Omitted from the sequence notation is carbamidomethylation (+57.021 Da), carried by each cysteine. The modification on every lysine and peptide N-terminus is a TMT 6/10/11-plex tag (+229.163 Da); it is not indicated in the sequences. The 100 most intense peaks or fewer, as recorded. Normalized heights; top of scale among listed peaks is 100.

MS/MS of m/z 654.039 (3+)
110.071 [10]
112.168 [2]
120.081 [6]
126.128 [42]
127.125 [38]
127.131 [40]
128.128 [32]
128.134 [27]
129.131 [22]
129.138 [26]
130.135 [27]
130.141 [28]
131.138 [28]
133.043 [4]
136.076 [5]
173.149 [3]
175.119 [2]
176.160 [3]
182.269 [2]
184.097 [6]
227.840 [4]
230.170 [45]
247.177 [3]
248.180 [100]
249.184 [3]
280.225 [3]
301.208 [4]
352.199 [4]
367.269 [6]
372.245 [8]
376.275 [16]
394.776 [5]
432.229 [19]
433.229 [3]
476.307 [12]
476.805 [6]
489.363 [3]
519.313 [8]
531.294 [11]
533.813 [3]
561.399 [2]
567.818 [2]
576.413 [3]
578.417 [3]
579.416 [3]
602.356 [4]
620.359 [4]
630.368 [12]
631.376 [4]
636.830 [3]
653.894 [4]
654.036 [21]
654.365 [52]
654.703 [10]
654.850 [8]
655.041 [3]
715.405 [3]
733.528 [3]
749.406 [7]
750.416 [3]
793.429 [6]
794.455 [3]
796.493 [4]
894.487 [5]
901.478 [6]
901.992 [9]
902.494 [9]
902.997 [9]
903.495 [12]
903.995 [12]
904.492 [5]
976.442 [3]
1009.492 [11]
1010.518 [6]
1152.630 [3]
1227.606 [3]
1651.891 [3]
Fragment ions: 376.275 y(1)+; 733.528 y(2)+; 367.269 y(2)++; 476.307 y(3)++; 533.813 y(4)++; 715.405 y(7)++; 432.229 b(2)+; 531.294 b(3)+; 630.368 b(4)+; 793.429 b(5)+; 894.487 b(6)+; 1009.492 b(7)+; 654.036 parent+++; 136.076 imm Y; 230.170 whole tag; 126.128 tag reporter; 127.125 tag reporter; 127.131 tag reporter; 128.128 tag reporter; 128.134 tag reporter; 129.131 tag reporter; 129.138 tag reporter; 130.135 tag reporter; 130.141 tag reporter; 131.138 tag reporter; 433.229 b(2)+ isotope; 476.805 y(3)++ isotope; 631.376 b(4)+ isotope
Candidate: SDVVYTDW[Dioxidation]KK (90%)
Chemical formula: C81[13C]12H145N16[15N]3O26 | Share of listed intensity explained: 57% | Cleavages seen: 8 of 9 | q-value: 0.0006 | Source protein: Alpha-1-acid glycoprotein 1 (ORM1, P02763) | Protein positions: 171-180 | Precursor neutral mass: 1959.095 Da | Order taken from the database: S1-D2

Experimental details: Taxonomy: Homo sapiens. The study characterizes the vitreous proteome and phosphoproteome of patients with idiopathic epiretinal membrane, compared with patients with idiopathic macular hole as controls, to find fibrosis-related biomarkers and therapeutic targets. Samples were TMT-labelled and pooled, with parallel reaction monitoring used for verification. The sample: material: vitreous humor. The proteins were cleaved with trypsin. Recorded with HCD fragmentation (instrument: Orbitrap Exploris 480).